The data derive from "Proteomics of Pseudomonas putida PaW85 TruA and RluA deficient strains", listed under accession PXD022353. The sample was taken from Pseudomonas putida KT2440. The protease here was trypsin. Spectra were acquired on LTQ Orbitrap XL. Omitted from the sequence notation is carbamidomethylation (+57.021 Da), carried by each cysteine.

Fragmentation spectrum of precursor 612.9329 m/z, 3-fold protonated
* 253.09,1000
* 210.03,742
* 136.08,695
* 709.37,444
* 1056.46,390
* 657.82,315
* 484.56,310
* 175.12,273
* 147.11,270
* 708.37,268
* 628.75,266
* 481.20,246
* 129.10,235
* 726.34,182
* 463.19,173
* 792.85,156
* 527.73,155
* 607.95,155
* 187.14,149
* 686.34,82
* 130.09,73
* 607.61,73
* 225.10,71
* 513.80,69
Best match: DHLDYHGSMEAYEAAK (prob. 90%)
Theoretical neutral mass: 1835.7785 Da
Precursor mass error: -0.9 ppm
Matched intensity: 53%
Backbone bonds with an ion: 6 of 15
Protein match: UDP-N-acetylmuramoyl-L-alanyl-D-glutamate--2,6-diaminopimelate ligase (murE, Q88N81)
Position in protein: 203-218
Observed mass: 1835.777 Da
Residues the ladder does not order: D1-H2, L3-D4, Y5-H6, G7-S8, M9-A11, Y12-A15
Marked peaks:
- y1-H2O, 129.10
- y1-NH3, 130.09
- immonium Y, 136.08
- y1, 147.11
- a2, 225.10
- b2, 253.09
- b8++, 463.19
- b4, 481.20
- b11++, 628.75
- y14++, 792.85
- y10, 1056.46